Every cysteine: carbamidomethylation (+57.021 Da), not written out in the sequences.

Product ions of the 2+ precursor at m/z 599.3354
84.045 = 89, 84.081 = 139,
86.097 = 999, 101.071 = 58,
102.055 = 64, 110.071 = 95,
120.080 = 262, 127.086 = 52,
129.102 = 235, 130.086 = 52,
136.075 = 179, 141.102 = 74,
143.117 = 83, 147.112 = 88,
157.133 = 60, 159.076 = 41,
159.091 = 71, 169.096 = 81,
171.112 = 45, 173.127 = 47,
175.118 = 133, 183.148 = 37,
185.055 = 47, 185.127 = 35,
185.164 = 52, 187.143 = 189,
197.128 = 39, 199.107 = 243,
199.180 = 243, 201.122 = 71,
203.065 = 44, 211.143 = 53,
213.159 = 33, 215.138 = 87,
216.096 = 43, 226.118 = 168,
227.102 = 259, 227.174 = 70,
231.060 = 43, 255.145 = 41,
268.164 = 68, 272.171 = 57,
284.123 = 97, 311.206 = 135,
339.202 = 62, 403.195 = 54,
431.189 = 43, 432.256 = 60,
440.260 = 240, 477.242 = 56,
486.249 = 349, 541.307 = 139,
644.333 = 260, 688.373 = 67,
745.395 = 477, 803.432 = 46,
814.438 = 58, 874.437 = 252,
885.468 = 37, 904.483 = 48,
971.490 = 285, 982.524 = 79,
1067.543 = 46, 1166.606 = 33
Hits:
1. LLPEGFTPAPR [99%]
Theoretical neutral mass: 1196.6554 Da | Share of listed intensity explained: 62% | Bond coverage: 8 of 10 | Species: Phaeodactylum tricornutum | Order not fixed by the main ion series: P8-A9
Fragment assignments:
84.045 = 89 imm. E-H2O, 84.081 = 139 ?,
86.097 = 999 imm. L/I, 101.071 = 58 ?,
102.055 = 64 imm. E, 110.071 = 95 ?,
120.080 = 262 imm. F, 127.086 = 52 ?,
129.102 = 235 ?, 130.086 = 52 ?,
136.075 = 179 ?, 141.102 = 74 internal-PA-CO,
143.117 = 83 ?, 147.112 = 88 ?,
157.133 = 60 ?, 159.076 = 41 ?,
159.091 = 71 ?, 169.096 = 81 internal-PA,
171.112 = 45 internal-TP-CO, 173.127 = 47 ?,
175.118 = 133 y1, 183.148 = 37 internal-LP-CO,
185.055 = 47 ?, 185.127 = 35 ?,
185.164 = 52 ?, 187.143 = 189 ?,
197.128 = 39 ?, 199.107 = 243 internal-TP,
199.180 = 243 a2, 201.122 = 71 ?,
203.065 = 44 ?, 211.143 = 53 internal-LP,
213.159 = 33 ?, 215.138 = 87 ?,
216.096 = 43 ?, 226.118 = 168 ?,
227.102 = 259 internal-PE, 227.174 = 70 b2,
231.060 = 43 ?, 255.145 = 41 y2-NH3,
268.164 = 68 ?, 272.171 = 57 y2,
284.123 = 97 internal-PEG, 311.206 = 135 ?,
339.202 = 62 ?, 403.195 = 54 internal-GFTP,
431.189 = 43 internal-PEGF, 432.256 = 60 ?,
440.260 = 240 y4, 477.242 = 56 y9-H2O++,
486.249 = 349 y9++, 541.307 = 139 y5,
644.333 = 260 ?, 688.373 = 67 y6,
745.395 = 477 y7, 803.432 = 46 ?,
814.438 = 58 ?, 874.437 = 252 y8,
885.468 = 37 ?, 904.483 = 48 ?,
971.490 = 285 y9, 982.524 = 79 ?,
1067.543 = 46 y10-NH3, 1166.606 = 33 ?

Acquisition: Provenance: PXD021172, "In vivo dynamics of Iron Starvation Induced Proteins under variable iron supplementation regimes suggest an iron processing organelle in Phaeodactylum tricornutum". Sample: Phaeodactylum tricornutum. Experimental condition: material: cells. Cleaved with trypsin. Spectra were acquired on Q Exactive Plus.